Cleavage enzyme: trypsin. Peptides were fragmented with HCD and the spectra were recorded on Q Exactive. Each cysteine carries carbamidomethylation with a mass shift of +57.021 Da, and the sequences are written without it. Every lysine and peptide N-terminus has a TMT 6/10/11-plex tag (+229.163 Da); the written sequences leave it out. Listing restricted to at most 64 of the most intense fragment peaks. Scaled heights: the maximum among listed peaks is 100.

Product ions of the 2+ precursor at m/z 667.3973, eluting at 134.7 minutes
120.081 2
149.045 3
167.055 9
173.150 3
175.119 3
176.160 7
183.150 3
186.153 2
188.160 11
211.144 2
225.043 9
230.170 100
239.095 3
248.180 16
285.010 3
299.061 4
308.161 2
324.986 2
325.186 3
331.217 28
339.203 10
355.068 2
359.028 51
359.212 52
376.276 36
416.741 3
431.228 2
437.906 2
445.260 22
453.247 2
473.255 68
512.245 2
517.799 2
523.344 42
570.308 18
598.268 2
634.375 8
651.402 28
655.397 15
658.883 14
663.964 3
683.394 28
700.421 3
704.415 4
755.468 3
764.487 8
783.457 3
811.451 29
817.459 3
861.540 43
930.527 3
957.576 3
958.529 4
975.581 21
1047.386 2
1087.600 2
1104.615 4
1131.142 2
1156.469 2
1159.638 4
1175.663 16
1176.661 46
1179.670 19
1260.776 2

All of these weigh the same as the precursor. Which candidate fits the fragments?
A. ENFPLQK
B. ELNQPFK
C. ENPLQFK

The peptide is ENPLQFK (C). Matches (b and y ions) = 6 for A, 6 for B and 11 for C.

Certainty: 99%
Ion assignments:
m/z 120.081: imm. F
m/z 183.150: internal PL-CO
m/z 211.144: internal PL
m/z 230.170: cleaved tag
m/z 325.186: internal NPL
m/z 331.217: a1
m/z 339.203: internal PLQ
m/z 359.212: b1
m/z 376.276: y1
m/z 445.260: a2
m/z 453.247: internal NPLQ
m/z 473.255: b2
m/z 523.344: y2
m/z 570.308: b3
m/z 634.375: y3-NH3
m/z 651.402: y3
m/z 655.397: a4
m/z 658.883: prec-NH3 2+
m/z 683.394: b4
m/z 764.487: y4
m/z 783.457: a5
m/z 811.451: b5
m/z 861.540: y5
m/z 975.581: y6